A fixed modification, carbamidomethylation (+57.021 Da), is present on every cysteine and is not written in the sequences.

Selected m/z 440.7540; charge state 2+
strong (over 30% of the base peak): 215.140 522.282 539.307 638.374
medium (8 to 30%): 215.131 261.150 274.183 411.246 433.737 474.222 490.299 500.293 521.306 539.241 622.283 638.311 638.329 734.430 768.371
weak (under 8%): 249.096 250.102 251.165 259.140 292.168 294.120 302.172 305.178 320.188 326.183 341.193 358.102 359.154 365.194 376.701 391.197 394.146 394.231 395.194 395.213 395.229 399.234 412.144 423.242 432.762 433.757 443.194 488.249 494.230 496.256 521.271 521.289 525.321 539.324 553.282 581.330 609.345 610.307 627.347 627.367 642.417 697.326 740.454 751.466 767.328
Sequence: ELVQHVR
Probability correct: 99%
Modified residues: none; Monoisotopic mass: 879.4926 Da; Precursor mass error: +0.9 ppm; Intensity explained: 43%; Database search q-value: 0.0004; Protein: Acetyl-coenzyme A synthetase (acsA, Q57B76); Measured neutral mass: 879.493 Da; Residues the ladder does not order: V6-R7
Ions assigned: y4 (539.307), y5 (638.374), a2 (215.140), y4-NH3 (522.282), y3 (411.246), y2 (274.183), y6-NH3 (734.430), int VQH (365.194), y6 (751.466)

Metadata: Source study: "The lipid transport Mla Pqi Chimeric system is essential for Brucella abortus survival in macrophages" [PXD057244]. The sample was sourced from Brucella abortus. Recorded for this sample: material: cell lysate; extract: Strep-tag affinity pull-down of MpcA (MagStrep XT beads). The enzyme used for digestion was trypsin. Mass spectrometer: timsTOF Pro.